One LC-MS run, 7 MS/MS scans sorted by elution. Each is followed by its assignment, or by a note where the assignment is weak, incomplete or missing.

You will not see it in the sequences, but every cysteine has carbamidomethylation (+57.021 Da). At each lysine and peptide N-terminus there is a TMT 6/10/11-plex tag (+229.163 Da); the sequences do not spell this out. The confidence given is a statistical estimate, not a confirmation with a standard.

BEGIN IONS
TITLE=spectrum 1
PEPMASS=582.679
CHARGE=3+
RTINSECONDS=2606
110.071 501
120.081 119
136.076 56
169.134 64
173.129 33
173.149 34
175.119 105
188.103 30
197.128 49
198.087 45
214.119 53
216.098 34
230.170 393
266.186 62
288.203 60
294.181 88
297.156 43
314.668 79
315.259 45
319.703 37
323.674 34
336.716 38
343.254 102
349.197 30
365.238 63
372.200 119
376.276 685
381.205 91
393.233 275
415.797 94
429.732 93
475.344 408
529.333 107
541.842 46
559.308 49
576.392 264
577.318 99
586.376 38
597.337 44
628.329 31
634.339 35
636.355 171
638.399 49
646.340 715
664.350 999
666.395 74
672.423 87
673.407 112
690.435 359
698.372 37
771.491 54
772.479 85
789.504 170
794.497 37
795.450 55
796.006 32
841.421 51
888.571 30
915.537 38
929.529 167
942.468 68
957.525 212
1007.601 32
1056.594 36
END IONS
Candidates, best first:
* YPSSPPVVNTVK: confident, 99%
Fragment assignments: {"376.276": "y1", "475.344": "y2", "576.392": "y3", "690.435": "y4", "789.504": "y5", "888.571": "y6", "541.842": "y8^2", "393.233": "b1", "577.318": "b3", "664.350": "b4", "957.525": "b7", "1056.594": "b8", "672.423": "y4-H2O", "673.407": "y4-NH3", "336.716": "y4-H2O^2", "771.491": "y5-H2O", "772.479": "y5-NH3", "559.308": "b3-H2O", "646.340": "b4-H2O", "365.238": "a1", "636.355": "a4", "929.529": "a7", "169.134": "internal PV-CO", "188.103": "internal NT-CO", "197.128": "internal PV", "198.087": "internal NT-H2O", "214.119": "internal VN", "216.098": "internal NT", "294.181": "internal PPV", "136.076": "Y immonium", "230.170": "cleaved tag"}

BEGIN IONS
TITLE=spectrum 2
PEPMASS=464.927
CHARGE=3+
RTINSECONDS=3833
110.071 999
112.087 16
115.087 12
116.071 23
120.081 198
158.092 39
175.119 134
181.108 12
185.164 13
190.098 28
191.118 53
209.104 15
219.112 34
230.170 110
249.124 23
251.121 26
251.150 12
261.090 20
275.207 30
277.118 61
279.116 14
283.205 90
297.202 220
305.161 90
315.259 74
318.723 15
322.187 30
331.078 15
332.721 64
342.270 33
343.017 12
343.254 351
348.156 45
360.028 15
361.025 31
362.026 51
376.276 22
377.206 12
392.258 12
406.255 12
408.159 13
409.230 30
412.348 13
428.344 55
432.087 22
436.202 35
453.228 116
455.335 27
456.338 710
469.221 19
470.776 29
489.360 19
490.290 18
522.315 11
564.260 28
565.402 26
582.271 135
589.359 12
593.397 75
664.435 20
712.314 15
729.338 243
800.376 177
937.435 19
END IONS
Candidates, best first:
* ILHAFEMFR: confident, 99%
Fragment assignments: {"175.119": "y1", "322.187": "y2", "453.228": "y3", "582.271": "y4", "729.338": "y5", "800.376": "y6", "937.435": "y7", "469.221": "y7^2", "343.254": "b1", "456.338": "b2", "593.397": "b3", "297.202": "b3^2", "664.435": "b4", "332.721": "b4^2", "406.255": "b5^2", "470.776": "b6^2", "158.092": "y1-NH3", "305.161": "y2-NH3", "436.202": "y3-NH3", "564.260": "y4-H2O", "712.314": "y5-NH3", "315.259": "a1", "428.344": "a2", "565.402": "a3", "181.108": "internal HA-CO", "191.118": "internal AF-CO", "209.104": "internal HA", "219.112": "internal AF", "249.124": "internal FE-CO", "251.121": "internal MF-CO", "251.150": "internal LH", "261.090": "internal EM", "277.118": "internal FE", "279.116": "internal MF", "348.156": "internal AFE", "408.159": "internal FEM", "110.071": "H immonium", "112.087": "R-NH3 immonium", "120.081": "F immonium", "230.170": "cleaved tag"}

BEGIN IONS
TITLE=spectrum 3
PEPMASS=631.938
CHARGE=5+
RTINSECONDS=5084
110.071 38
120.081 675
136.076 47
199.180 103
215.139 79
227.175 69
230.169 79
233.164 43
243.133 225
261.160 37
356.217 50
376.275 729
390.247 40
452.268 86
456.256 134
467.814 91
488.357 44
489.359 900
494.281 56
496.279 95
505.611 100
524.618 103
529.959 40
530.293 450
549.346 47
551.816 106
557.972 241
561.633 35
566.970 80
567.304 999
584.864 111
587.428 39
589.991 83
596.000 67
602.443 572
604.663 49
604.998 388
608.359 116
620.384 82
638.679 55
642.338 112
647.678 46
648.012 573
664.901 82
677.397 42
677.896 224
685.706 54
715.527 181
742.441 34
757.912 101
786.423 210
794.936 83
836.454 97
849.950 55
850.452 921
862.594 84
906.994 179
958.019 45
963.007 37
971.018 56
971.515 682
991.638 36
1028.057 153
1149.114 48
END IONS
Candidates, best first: not identified

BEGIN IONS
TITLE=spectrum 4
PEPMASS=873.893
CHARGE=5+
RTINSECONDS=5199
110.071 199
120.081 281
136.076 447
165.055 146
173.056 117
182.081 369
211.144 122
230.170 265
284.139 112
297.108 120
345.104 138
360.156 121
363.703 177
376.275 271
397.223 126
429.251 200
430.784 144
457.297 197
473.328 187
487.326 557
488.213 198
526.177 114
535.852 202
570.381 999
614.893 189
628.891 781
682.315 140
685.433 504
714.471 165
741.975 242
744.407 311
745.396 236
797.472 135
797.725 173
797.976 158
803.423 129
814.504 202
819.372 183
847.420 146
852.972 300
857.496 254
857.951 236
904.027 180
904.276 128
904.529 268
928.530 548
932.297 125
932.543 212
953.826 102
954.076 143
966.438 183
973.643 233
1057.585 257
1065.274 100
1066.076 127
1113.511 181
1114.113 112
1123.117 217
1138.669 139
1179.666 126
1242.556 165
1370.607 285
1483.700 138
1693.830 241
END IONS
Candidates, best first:
* KVSSLPWLLPYWKDVEEAKPELSLLGDGDY at M+1: probable, 90%
Fragment assignments: {"182.081": "y1", "297.108": "y2", "526.177": "y5", "430.784": "b4^2", "973.643": "b5", "487.326": "b5^2", "535.852": "b6^2", "628.891": "b7^2", "685.433": "b8^2", "741.975": "b9^2", "345.104": "internal GDGD", "397.223": "internal LPW", "136.076": "Y immonium", "230.170": "cleaved tag"}

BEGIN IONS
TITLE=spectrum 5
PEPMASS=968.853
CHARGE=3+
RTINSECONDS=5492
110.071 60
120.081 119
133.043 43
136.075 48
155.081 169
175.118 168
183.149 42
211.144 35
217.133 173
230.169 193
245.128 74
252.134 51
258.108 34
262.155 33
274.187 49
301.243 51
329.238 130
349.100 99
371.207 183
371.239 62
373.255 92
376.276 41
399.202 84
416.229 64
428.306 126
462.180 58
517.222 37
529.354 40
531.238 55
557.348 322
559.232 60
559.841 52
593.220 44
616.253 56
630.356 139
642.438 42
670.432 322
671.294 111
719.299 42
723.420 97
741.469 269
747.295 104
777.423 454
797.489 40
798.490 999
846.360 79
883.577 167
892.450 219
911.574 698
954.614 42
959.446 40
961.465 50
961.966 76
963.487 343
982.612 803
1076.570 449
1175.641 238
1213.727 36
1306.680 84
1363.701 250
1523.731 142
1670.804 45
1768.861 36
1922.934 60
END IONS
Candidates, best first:
* VVELAGLAPGPFCGMVLADFGAEVVR at M+1: confident, 99%
Fragment assignments: {"175.118": "y1", "274.187": "y2", "373.255": "y3", "630.356": "y6", "777.423": "y7", "892.450": "y8", "963.487": "y9", "1076.570": "y10", "1175.641": "y11", "1306.680": "y12", "1363.701": "y13", "1523.731": "y14", "1670.804": "y15", "961.465": "y18^2", "329.238": "b1", "428.306": "b2", "557.348": "b3", "670.432": "b4", "741.469": "b5", "798.490": "b6", "911.574": "b7", "982.612": "b8", "301.243": "a1", "529.354": "a3", "642.438": "a4", "883.577": "a7", "954.614": "a8", "155.081": "internal PG", "217.133": "internal PF-CO", "245.128": "internal PF", "252.134": "internal PGP", "258.108": "internal GAE", "349.100": "internal CGM", "399.202": "internal PGPF", "462.180": "internal GPFC", "559.232": "internal PGPFC", "593.220": "internal PFCGM", "616.253": "internal PGPFCG", "120.081": "F immonium", "133.043": "C(cam) immonium", "230.169": "cleaved tag", "961.966": "y18^2 isotope"}

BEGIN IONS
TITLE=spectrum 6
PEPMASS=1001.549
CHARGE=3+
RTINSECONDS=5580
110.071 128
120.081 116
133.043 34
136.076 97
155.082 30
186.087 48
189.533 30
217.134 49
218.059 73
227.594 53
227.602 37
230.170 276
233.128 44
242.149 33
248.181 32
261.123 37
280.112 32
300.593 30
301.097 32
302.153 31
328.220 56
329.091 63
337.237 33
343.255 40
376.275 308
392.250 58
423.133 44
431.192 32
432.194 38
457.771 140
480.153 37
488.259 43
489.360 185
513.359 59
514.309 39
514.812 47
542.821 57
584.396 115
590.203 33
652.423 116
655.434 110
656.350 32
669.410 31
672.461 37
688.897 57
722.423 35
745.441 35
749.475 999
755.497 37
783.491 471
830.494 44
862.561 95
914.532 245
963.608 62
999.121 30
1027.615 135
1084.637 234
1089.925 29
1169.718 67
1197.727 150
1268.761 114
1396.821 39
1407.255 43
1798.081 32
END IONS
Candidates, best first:
* IGIAAQMLGLAQGCFDYTIPYIK at M+1: confident, 99%
Fragment assignments: {"376.275": "y1", "489.360": "y2", "652.423": "y3", "749.475": "y4", "862.561": "y5", "963.608": "y6", "343.255": "b1", "513.359": "b3", "584.396": "b4", "655.434": "b5", "783.491": "b6", "914.532": "b7", "1027.615": "b8", "1084.637": "b9", "1197.727": "b10", "1268.761": "b11", "1396.821": "b12", "755.497": "a6", "186.087": "internal QG", "218.059": "internal GC", "233.128": "internal PY-CO", "242.149": "internal GIA", "261.123": "internal PY", "302.153": "internal MLG", "423.133": "internal CFD", "480.153": "internal GCFD", "120.081": "F immonium", "133.043": "C(cam) immonium", "136.076": "Y immonium", "230.170": "cleaved tag"}

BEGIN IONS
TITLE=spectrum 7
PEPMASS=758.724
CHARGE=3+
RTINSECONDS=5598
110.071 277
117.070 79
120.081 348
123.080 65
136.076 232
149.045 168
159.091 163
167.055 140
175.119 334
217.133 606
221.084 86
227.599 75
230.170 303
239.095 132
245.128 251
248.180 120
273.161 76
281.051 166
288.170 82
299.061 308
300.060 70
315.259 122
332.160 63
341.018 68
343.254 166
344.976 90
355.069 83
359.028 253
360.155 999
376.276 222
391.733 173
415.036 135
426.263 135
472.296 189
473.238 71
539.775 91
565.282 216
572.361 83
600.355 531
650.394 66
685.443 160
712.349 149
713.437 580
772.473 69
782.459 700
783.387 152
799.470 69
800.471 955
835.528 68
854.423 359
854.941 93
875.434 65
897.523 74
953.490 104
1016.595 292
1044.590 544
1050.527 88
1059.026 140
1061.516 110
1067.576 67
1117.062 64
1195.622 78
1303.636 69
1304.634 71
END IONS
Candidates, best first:
* GYDFAAVLEWFAERVDR at M+1: confident, 99%
Fragment assignments: {"175.119": "y1", "273.161": "y4^2", "539.775": "y8^2", "854.941": "y14^2", "565.282": "b3", "712.349": "b4", "783.387": "b5", "854.423": "b6", "953.490": "b7", "1195.622": "b9", "875.434": "y7-NH3", "1061.516": "y8-NH3", "1303.636": "y10-NH3", "120.081": "F immonium", "136.076": "Y immonium", "159.091": "W immonium", "230.170": "cleaved tag", "1304.634": "y10-NH3 isotope"}

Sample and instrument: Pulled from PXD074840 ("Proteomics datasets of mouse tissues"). The biological source of the sample is Mus musculus. Recorded for this sample: strain: C57BL/6N; sex: male and female mixed in TMT set. The proteins underwent trypsin digestion. Instrument = Orbitrap Exploris 240; fragmentation = HCD.